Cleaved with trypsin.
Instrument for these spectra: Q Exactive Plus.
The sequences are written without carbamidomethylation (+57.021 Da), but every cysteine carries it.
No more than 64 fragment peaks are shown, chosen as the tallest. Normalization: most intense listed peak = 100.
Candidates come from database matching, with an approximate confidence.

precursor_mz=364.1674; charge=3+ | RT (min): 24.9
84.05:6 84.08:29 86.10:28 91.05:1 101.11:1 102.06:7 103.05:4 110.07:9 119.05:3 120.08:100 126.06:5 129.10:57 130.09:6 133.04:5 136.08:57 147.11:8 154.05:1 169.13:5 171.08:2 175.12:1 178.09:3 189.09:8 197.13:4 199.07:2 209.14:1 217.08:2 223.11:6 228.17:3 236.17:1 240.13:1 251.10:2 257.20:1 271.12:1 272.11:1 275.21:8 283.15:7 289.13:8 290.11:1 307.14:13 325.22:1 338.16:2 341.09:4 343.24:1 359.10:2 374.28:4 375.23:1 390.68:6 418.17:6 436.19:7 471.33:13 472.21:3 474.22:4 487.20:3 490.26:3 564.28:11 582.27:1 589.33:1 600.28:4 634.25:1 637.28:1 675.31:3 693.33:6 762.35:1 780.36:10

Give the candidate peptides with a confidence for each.
FYSEKECK, probability 0.99

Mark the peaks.
147.11 y1, 307.14 y2, 436.19 y3, 564.28 y4, 693.33 y5, 780.36 y6, 390.68 y6 2+, 472.21 y7 2+, 129.10 y1-H2O, 130.09 y1-NH3, 289.13 y2-H2O, 290.11 y2-NH3, 418.17 y3-H2O, 675.31 y5-H2O, 338.16 y5-H2O 2+, 762.35 y6-H2O, 283.15 a2, 189.09 SE-CO internal, 199.07 SE-H2O internal, 217.08 SE internal, 223.11 YS-CO internal, 251.10 YS internal, 474.22 SEKE internal, 84.05 E-H2O immonium, 84.08 K-NH3 immonium, 101.11 K immonium, 102.06 E immonium, 120.08 F immonium, 133.04 C(cam) immonium, 136.08 Y immonium

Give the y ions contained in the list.
y1, y2, y3, y4, y5, y6 and y7.

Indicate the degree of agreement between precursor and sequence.
+0.3 ppm, based on a calculated m/z of 364.1673.